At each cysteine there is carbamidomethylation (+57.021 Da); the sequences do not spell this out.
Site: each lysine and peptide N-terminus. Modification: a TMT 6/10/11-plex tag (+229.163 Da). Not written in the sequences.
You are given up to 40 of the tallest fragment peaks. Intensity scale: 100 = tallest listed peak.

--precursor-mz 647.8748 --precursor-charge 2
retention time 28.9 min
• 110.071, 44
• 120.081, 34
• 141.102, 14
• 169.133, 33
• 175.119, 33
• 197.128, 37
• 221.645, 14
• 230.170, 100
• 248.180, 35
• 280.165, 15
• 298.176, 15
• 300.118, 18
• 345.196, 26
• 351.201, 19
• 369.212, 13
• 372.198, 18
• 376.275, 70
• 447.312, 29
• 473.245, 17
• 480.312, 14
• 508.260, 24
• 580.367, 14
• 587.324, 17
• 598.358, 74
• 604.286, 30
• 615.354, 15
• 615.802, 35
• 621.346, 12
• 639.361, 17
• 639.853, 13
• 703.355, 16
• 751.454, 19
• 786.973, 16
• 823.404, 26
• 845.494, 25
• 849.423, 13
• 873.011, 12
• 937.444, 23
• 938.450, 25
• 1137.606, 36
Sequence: DIEQGFK, probable, 90%
Mods: only the fixed ones
Formula: C53[13C]8H97N11[15N]2O17
Monoisotopic mass: 1293.7334 Da
Mass error: +1.2 ppm
Matched intensity: 26%
Bond coverage: 4 of 6
Fragment annotation: 376.275 y1 | 580.367 y3 | 345.196 b1 | 587.324 b3 | 639.361 prec-NH3 2+ | 120.081 immonium F | 230.170 intact tag

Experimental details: Sample: Oceanidesulfovibrio marinus. Experimental condition: run type: fraction series; strain: CS1; material: cells. For digestion, trypsin was used. Acquisition details: instrument Q Exactive Plus, fragmentation HCD.